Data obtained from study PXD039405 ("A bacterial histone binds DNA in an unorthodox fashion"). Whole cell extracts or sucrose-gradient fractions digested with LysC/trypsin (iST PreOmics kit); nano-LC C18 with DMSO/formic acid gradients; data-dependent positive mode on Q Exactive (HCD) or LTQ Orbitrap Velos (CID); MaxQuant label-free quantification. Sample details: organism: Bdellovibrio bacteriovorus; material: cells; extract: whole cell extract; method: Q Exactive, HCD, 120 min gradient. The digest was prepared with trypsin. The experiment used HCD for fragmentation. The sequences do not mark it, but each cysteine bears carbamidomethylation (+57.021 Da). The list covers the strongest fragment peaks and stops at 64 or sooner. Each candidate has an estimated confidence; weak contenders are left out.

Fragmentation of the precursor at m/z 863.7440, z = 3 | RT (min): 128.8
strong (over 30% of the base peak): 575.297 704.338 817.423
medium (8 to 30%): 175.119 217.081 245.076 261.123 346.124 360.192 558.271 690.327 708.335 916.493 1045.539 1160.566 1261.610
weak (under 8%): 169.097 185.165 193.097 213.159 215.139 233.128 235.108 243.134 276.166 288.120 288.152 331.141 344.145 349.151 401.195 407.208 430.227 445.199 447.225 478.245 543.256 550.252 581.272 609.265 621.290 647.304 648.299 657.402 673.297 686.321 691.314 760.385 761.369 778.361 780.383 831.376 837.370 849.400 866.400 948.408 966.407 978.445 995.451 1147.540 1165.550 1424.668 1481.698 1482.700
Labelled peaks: 175.119: y1, 276.166: y2, 407.208: y3, 478.245: y4, 575.297: y5, 288.152: y5++, 704.338: y6, 817.423: y7, 916.493: y8, 1045.539: y9, 1160.566: y10, 1261.610: y11, 1424.668: y12, 1481.698: y13, 235.108: b2, 349.151: b3, 609.265: b5, 708.335: b6, 866.400: b8, 995.451: b9, 1165.550: b11, 558.271: y5-NH3, 686.321: y6-H2O, 331.141: b3-H2O, 690.327: b6-H2O, 691.314: b6-NH3, 1147.540: b11-H2O, 581.272: a5, 169.097: int(PA), 185.165: int(VI-CO), 213.159: int(VI), 215.139: int(EL-CO), 217.081: int(TD), 233.128: int(PY-CO), 243.134: int(EL), 245.076: int(DE), 261.123: int(PY), 288.120: int(SAE), 344.145: int(DEV), 346.124: int(TDE), 360.192: int(PYV), 447.225: int(PYVS), 647.304: int(PYVSAE), 1482.700: y13 M+1
Best hit: FSNPYVSAELGYTDEVIEPAMTR
Assignment confidence: firm
Could also be: nothing close
Chemical formula: C115H173N27O39S
Intensity explained: 87%